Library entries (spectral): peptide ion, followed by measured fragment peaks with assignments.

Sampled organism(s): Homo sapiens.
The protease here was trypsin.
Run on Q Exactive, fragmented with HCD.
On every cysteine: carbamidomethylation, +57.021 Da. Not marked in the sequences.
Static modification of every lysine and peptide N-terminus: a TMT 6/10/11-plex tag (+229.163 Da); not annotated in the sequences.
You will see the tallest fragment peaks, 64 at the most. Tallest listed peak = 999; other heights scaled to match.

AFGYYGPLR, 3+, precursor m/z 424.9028
110.071 = 18
112.087 = 12 immonium R-NH3
116.070 = 13
119.049 = 83
120.081 = 31 immonium F
136.075 = 999 immonium Y
147.043 = 10
155.081 = 62 int. GP
156.113 = 11
158.092 = 26 y1-NH3
175.118 = 128 y1
183.149 = 30 int. PL-CO
193.097 = 11
193.131 = 51 y3++
211.143 = 19 int. PL
215.113 = 14
230.169 = 87 tag ion
240.169 = 11
268.165 = 13 int. GPL
271.176 = 13 y2-NH3
273.211 = 52 a1
288.202 = 47 y2
301.206 = 107 b1
368.228 = 26 y3-NH3
376.275 = 25
385.254 = 67 y3
393.266 = 33
420.280 = 35 a2
442.276 = 259 y4
448.275 = 121 b2
461.306 = 12
473.328 = 13
477.300 = 29 a3
505.296 = 338 b3
605.339 = 102 y5
640.364 = 137 a4
668.359 = 98 b4
Posterior probability: 99%